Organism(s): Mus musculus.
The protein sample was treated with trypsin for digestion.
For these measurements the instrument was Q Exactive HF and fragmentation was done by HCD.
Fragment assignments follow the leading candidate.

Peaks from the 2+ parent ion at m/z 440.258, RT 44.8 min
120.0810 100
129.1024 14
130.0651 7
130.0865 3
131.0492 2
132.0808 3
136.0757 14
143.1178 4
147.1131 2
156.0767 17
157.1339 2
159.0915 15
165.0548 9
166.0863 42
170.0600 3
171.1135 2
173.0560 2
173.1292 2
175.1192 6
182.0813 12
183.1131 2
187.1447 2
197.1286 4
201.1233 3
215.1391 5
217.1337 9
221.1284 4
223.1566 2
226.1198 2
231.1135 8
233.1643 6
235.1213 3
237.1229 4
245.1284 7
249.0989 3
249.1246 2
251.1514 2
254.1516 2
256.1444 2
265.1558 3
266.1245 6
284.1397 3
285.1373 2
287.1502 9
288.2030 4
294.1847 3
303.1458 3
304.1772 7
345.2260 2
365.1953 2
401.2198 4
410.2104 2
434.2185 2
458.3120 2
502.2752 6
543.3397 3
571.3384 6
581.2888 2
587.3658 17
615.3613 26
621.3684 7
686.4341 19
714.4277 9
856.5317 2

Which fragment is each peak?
{"120.0810": "F immonium", "166.0863": "y_1+", "187.1447": "int. TL-CO", "197.1286": "int. TL-H2O", "215.1391": "int. TL", "265.1558": "y_2+", "287.1502": "b_2-NH3+", "304.1772": "b_2+", "502.2752": "b_4+", "587.3658": "a_5+", "615.3613": "b_5+", "686.4341": "a_6+", "714.4277": "b_6+"}

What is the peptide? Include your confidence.
FRPTLVF [90%]

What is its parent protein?
4-aminobutyrate aminotransferase, mitochondrial (Abat, P61922), residues 474 to 480.

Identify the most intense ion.
The ion at m/z 120.0810 is F immonium, corresponding to the immonium ion of phenylalanine.

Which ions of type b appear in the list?
b2, b4, b5 and b6.

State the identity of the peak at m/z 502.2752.
The ion at m/z 502.2752 is b_4+, corresponding to the first 4 residues (FRPT), charge 1+.